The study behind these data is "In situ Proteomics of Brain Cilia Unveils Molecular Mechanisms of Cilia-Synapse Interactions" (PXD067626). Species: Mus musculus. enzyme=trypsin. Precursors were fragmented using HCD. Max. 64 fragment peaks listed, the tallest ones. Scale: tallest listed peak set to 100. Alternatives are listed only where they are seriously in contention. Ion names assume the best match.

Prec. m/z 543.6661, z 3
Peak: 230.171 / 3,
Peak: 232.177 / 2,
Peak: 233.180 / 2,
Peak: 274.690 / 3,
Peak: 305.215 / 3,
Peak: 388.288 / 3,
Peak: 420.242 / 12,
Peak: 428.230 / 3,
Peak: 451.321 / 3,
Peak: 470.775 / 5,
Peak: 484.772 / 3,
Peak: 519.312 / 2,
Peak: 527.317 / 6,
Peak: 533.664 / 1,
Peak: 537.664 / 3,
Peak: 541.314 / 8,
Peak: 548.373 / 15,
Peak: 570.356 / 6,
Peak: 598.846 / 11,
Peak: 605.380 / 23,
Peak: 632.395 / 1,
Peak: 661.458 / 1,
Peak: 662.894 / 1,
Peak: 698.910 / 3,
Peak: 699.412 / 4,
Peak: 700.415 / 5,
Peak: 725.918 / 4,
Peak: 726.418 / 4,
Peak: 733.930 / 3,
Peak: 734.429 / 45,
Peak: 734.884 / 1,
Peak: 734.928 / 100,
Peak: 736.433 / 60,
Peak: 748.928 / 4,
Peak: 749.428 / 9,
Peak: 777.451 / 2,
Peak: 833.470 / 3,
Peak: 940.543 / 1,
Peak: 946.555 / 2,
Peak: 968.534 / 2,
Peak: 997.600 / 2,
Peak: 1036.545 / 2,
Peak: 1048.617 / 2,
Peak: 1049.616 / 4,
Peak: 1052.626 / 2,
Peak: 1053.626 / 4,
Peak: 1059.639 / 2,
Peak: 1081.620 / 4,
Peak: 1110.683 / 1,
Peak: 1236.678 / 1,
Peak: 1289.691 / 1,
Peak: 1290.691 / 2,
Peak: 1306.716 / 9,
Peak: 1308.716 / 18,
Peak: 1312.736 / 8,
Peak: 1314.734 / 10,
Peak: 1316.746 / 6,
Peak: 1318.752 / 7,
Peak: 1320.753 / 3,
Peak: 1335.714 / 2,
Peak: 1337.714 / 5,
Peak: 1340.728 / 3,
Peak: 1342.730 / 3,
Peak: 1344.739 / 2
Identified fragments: none
Possible identities: none found
Observed mass: 1627.976 Da